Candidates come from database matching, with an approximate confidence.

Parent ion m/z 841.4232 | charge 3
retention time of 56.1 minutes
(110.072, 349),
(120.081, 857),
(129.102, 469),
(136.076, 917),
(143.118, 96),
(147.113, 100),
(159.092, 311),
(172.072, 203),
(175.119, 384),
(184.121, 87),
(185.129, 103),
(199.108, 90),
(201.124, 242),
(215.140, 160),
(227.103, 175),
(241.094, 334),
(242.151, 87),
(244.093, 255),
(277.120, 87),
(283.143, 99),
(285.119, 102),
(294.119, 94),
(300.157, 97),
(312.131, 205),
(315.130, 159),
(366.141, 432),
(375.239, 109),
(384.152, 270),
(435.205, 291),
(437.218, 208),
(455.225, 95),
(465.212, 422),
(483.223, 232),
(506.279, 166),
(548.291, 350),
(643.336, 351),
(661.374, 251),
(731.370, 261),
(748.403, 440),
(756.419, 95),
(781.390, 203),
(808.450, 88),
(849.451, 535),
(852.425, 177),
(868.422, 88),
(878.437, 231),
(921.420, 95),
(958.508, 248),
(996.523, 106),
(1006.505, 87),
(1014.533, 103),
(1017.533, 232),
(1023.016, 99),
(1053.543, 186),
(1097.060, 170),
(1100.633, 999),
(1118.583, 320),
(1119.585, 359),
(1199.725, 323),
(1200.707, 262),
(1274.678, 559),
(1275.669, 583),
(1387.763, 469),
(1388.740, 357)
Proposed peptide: GNSAFETAENILGVTNFIHMLSR as its M+1 isotope
Probability: 90%
Mods: none | Formula: C110H173N31O35S | Explained intensity: 33% | Backbone bonds with an ion: 12 of 22 | From protein: FAD-dependent oxidoreductase domain-containing protein 2 (FOXRED2, Q8IWF2) | Position in protein: 222-244 | Observed mass: 2521.248 Da (M+1 peak) | Residues whose order the peaks leave open: G1-N2, S3-F5, T7-I11, G13-V14, N16-F17, L21-S22
Marked peaks: 175.119: y1 +R, 375.239: y3 +LS, 506.279: y4 +M, 643.336: y5 +H, 756.419: y6 +I, 1017.533: y8 +NF, 1118.583: y9 +T, 1274.678: y11 +GV, 1387.763: y12 +L, 958.508: y17^2+, 1023.016: y18^2+ +E, 172.072: b2 +GN, 1014.533: y18-NH3^2+, 241.094: b3-H2O, 312.131: b4-H2O, 315.130: AEN internal, 110.072: Imm-H, 120.081: Imm-F, 1119.585: y9 13C

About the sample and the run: The sample is from Homo sapiens. Digested with trypsin. Which fragmentation method? HCD.